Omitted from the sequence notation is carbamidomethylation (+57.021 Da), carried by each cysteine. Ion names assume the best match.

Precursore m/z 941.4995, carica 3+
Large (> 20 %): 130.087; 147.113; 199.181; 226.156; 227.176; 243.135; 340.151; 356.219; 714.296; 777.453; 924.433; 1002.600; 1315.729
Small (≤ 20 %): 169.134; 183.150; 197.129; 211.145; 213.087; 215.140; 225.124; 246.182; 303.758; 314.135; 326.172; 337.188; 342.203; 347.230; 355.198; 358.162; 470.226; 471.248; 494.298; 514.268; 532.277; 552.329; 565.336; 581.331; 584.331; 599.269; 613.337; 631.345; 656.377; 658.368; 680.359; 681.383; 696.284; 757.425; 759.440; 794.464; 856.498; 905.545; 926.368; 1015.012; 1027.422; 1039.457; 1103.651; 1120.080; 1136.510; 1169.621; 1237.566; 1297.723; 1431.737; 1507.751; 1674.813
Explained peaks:
130.087,y1-NH3
147.113,y1
169.134,internal-PV-CO
183.150,internal-PL-CO
197.129,internal-PV
199.181,a2
211.145,internal-PL
213.087,internal-DP
215.140,internal-LE-CO
225.124,internal-LE-H2O
226.156,internal-PK
227.176,b2
243.135,internal-LE
246.182,y2
314.135,internal-PDT
326.172,internal-LDP
337.188,internal-PKE-H2O
340.151,internal-ELD-H2O
347.230,y3
355.198,internal-PKE
356.219,b3
358.162,internal-ELD
470.226,internal-PKED
471.248,internal-LELD
494.298,y4
532.277,internal-PVSFT
552.329,y10++
565.336,internal-PLPKE
581.331,y5
584.331,b5
599.269,internal-PKEDE
631.345,internal-PVSFTV
656.377,internal-PKPVSF
658.368,y12++
680.359,internal-PLPKED
681.383,b6
714.296,internal-PKEDED
759.440,y7-H2O
777.453,y7
794.464,b7
905.545,y8
1002.600,y9
1015.012,y18++
1103.651,y10
1120.080,y20++
1297.723,y12-H2O
1315.729,y12
1507.751,b13
1674.813,y15
Assignment: LLELDPLPKEDEDPDTPKPVSFTVK (99%)
Modified residues: none | Formula: C128H204N28O43 | Calculated mass: 2821.4637 Da | Precursor mass error: +4.6 ppm | Matched intensity: 88% | Bond coverage: 16 of 24

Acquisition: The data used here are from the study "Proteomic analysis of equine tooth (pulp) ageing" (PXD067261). The sample was obtained from Equus caballus. Sample conditions: material: dental pulp of cheek tooth; extract: guanidine hydrochloride extract. Proteolytic enzyme: trypsin. Acquisition was done on Q Exactive HF.